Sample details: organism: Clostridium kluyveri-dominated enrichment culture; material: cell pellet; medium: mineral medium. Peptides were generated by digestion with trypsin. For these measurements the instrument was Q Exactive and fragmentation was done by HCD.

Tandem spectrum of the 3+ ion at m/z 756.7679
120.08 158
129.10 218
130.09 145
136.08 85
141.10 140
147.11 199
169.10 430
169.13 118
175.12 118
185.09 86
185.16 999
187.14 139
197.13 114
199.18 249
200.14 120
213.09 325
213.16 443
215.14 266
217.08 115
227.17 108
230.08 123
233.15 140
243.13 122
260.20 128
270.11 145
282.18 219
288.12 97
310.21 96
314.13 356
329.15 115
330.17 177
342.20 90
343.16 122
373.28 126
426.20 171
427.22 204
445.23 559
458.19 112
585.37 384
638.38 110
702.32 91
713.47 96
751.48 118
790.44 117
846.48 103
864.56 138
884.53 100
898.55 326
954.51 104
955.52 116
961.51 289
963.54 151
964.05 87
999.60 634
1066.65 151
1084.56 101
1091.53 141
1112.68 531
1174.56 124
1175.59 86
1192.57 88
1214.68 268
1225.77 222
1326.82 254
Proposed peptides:
* VLESAVNDLTIITGQKPVLTR at M+1 | tentative
* VLESAVN[+0.9840]DLTIITGQKPVLTR | speculative
Precursor neutral mass: 2267.282 Da (M+1 peak)
Marked peaks for the first candidate:
120.08 158 n/a
129.10 218 n/a
130.09 145 n/a
136.08 85 n/a
141.10 140 n/a
147.11 199 n/a
169.10 430 n/a
169.13 118 n/a
175.12 118 y1
185.09 86 n/a
185.16 999 a2
187.14 139 n/a
197.13 114 n/a
199.18 249 n/a
200.14 120 n/a
213.09 325 n/a
213.16 443 b2
215.14 266 n/a
217.08 115 n/a
227.17 108 n/a
230.08 123 n/a
233.15 140 n/a
243.13 122 n/a
260.20 128 n/a
270.11 145 ESA-H2O internal
282.18 219 n/a
288.12 97 ESA internal
310.21 96 PVL internal
314.13 356 n/a
329.15 115 VND internal
330.17 177 LES internal
342.20 90 b3
343.16 122 NDL internal
373.28 126 n/a
426.20 171 n/a
427.22 204 n/a
445.23 559 n/a
458.19 112 n/a
585.37 384 y5
638.38 110 n/a
702.32 91 n/a
713.47 96 y6
751.48 118 n/a
790.44 117 n/a
846.48 103 n/a
864.56 138 n/a
884.53 100 y16²⁺
898.55 326 y8
954.51 104 n/a
955.52 116 n/a
961.51 289 n/a
963.54 151 n/a
964.05 87 n/a
999.60 634 y9
1066.65 151 n/a
1084.56 101 n/a
1091.53 141 n/a
1112.68 531 y10
1174.56 124 n/a
1175.59 86 n/a
1192.57 88 n/a
1214.68 268 n/a
1225.77 222 y11
1326.82 254 y12